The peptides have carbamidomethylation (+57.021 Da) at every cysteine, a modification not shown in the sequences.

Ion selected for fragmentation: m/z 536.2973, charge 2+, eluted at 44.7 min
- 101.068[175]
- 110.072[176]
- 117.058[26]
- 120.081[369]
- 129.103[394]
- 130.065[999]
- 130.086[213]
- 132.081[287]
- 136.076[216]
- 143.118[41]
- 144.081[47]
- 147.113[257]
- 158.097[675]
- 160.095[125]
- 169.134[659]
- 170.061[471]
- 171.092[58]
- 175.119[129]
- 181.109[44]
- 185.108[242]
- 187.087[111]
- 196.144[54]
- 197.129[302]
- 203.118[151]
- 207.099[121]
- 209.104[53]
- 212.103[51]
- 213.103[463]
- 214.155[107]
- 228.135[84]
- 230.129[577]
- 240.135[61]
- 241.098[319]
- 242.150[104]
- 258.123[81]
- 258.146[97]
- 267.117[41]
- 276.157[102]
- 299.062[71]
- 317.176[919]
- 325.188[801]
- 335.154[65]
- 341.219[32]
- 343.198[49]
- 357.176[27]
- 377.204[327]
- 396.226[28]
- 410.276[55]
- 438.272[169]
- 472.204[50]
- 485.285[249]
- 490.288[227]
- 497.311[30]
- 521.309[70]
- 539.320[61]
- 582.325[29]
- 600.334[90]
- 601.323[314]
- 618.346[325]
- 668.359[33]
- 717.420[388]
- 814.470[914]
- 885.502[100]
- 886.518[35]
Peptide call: WAPVQLTEK (confidence 99%)
Molecular formula: C50H78N12O14; Error: +3.7 ppm; Cleavages seen: 8 of 8; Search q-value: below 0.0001
Fragment assignments:
- 101.068[175] [?]
- 110.072[176] [?]
- 117.058[26] [?]
- 120.081[369] [?]
- 129.103[394] [y1-H2O]
- 130.065[999] [?]
- 130.086[213] [y1-NH3]
- 132.081[287] [?]
- 136.076[216] [?]
- 143.118[41] [?]
- 144.081[47] [?]
- 147.113[257] [y1]
- 158.097[675] [?]
- 160.095[125] [?]
- 169.134[659] [?]
- 170.061[471] [?]
- 171.092[58] [?]
- 175.119[129] [?]
- 181.109[44] [?]
- 185.108[242] [?]
- 187.087[111] [?]
- 196.144[54] [?]
- 197.129[302] [?]
- 203.118[151] [?]
- 207.099[121] [?]
- 209.104[53] [?]
- 212.103[51] [?]
- 213.103[463] [?]
- 214.155[107] [?]
- 228.135[84] [?]
- 230.129[577] [a2]
- 240.135[61] [?]
- 241.098[319] [?]
- 242.150[104] [?]
- 258.123[81] [b2]
- 258.146[97] [y2-H2O]
- 267.117[41] [?]
- 276.157[102] [y2]
- 299.062[71] [?]
- 317.176[919] [?]
- 325.188[801] [PVQ internal]
- 335.154[65] [?]
- 341.219[32] [VQL internal]
- 343.198[49] [QLT internal]
- 357.176[27] [?]
- 377.204[327] [y3]
- 396.226[28] [APVQ internal]
- 410.276[55] [?]
- 438.272[169] [PVQL internal]
- 472.204[50] [?]
- 485.285[249] [?]
- 490.288[227] [y4]
- 497.311[30] [?]
- 521.309[70] [?]
- 539.320[61] [PVQLT internal]
- 582.325[29] [?]
- 600.334[90] [y5-H2O]
- 601.323[314] [y5-NH3]
- 618.346[325] [y5]
- 668.359[33] [PVQLTE internal]
- 717.420[388] [y6]
- 814.470[914] [y7]
- 885.502[100] [y8]
- 886.518[35] [?]

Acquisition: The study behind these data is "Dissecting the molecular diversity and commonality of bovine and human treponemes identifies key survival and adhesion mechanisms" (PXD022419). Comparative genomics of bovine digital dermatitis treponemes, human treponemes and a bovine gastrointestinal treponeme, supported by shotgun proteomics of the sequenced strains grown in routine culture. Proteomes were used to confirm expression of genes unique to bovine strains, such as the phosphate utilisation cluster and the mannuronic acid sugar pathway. Recorded for this sample: material: cell pellet. Protease used: trypsin. The instrument used was Q Exactive.